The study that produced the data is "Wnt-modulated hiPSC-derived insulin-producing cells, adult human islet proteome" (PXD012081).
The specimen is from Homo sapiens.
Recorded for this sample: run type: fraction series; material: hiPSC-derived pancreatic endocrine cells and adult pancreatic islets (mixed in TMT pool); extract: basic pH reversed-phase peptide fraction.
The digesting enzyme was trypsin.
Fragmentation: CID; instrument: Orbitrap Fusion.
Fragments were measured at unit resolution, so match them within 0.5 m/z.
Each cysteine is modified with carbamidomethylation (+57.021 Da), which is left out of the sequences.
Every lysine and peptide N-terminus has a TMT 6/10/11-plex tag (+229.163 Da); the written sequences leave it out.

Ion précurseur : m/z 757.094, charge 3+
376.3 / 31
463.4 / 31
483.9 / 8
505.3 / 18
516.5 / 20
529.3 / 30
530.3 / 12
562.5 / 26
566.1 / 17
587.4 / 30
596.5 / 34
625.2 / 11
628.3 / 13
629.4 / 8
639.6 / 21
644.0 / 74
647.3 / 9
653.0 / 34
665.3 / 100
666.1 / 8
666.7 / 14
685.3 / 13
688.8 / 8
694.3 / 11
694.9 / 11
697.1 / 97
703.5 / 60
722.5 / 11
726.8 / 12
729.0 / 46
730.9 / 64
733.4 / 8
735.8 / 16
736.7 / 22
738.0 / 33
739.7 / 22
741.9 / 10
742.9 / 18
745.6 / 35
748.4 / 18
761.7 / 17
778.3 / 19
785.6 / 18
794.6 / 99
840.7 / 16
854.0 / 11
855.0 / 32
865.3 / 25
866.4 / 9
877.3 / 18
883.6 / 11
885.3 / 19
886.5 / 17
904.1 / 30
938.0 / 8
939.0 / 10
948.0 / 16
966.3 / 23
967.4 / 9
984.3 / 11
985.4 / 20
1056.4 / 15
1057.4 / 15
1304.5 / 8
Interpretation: VKSEEVFDEWVSK (confident)
Modifications: only the fixed ones; Elemental formula: C96[13C]12H168N19[15N]3O30; Theoretical neutral mass: 2268.2610 Da; Explained intensity: 22%; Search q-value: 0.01; Protein match: Oxysterol-binding protein-related protein 3 (OSBPL3, Q9H4L5); Protein's organism: Homo sapiens; Observed mass: 2268.260 Da; Residues whose order the peaks leave open: V1-E5
Assigned peaks:
m/z 376.3: y1
m/z 463.4: y2
m/z 562.5: y3
m/z 748.4: y4
m/z 516.5: b5 2+
m/z 566.1: b6 2+
m/z 639.6: b7 2+
m/z 697.1: b8 2+
m/z 761.7: b9 2+
m/z 904.1: b11 2+
m/z 745.6: a3